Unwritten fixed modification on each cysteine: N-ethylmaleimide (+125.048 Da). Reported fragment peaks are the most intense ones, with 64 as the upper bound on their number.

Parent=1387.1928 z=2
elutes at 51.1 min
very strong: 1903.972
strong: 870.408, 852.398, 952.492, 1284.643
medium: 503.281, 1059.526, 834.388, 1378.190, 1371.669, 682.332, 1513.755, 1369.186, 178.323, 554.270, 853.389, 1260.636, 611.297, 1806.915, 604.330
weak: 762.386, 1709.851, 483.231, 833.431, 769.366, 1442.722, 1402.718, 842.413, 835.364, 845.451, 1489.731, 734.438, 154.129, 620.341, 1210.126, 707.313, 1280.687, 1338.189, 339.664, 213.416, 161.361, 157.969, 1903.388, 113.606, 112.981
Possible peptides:
  APWAQQSTPPPVAASPQPEASATPSATK (secure)
Chemical formula: C122H189N33O41 | Calculated monoisotopic mass: 2772.3719 Da | Bond coverage: 16 of 27 | Organism: Rhodotorula toruloides | Precursor neutral mass: 2772.371 Da | Residues the ladder does not order: A1-W3, A4-Q5, P11-V12, P16-Q17, P18-E19, S21-A22, P24-K28
What each peak is:
503.281 y5
604.330 y6
762.386 y8
833.431 y9
1059.526 y11
1284.643 y13
1371.669 y14
1442.722 y15
1513.755 y16
1709.851 y18
1806.915 y19
1903.972 y20
952.492 y20++
1210.126 y25++
554.270 b5
682.332 b6
769.366 b7
870.408 b8
1260.636 b12
1402.718 b14
1489.731 b15
852.398 b8-H2O
853.389 b8-NH3
842.413 a8
1378.190 precursor-H2O++
483.231 internal-PWAQ

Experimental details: The study's record names Yarrowia lipolytica and Rhodotorula toruloides. Conditions of this sample: strain: IFO0880; material: cells; method: label-free data-dependent acquisition, Orbitrap Fusion Lumos. Proteins were subjected to digestion with trypsin. Spectra were acquired by HCD fragmentation.